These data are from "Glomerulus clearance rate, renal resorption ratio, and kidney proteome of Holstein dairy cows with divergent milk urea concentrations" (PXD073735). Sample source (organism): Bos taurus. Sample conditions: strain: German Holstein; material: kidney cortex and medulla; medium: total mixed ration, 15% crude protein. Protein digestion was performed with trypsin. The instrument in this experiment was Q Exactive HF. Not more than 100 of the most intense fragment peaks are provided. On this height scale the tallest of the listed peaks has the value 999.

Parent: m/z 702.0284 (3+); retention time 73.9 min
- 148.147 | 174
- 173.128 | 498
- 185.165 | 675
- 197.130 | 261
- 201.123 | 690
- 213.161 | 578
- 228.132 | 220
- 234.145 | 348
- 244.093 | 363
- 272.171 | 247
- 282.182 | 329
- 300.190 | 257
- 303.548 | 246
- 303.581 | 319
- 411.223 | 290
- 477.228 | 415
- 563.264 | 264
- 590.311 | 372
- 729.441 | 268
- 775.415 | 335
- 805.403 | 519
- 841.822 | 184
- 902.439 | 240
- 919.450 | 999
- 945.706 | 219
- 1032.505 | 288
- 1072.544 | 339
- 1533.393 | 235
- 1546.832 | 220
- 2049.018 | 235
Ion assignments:
- 234.145: y2
- 477.228: y4
- 590.311: y5
- 805.403: y7
- 919.450: y8
- 213.161: b2
- 300.190: b3
- 1072.544: b10
- 282.182: b3-H2O
- 185.165: a2
- 173.128: internal LS-CO
- 201.123: internal LS
- 228.132: internal IN
- 244.093: internal NE
Rank 1: VLSLESSINELNSQLNESK, fairly confident
Formula: C88H150N24O35
Error: -2.9 ppm
Cleavages seen: 8 of 18
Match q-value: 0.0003
Precursor neutral mass: 2103.063 Da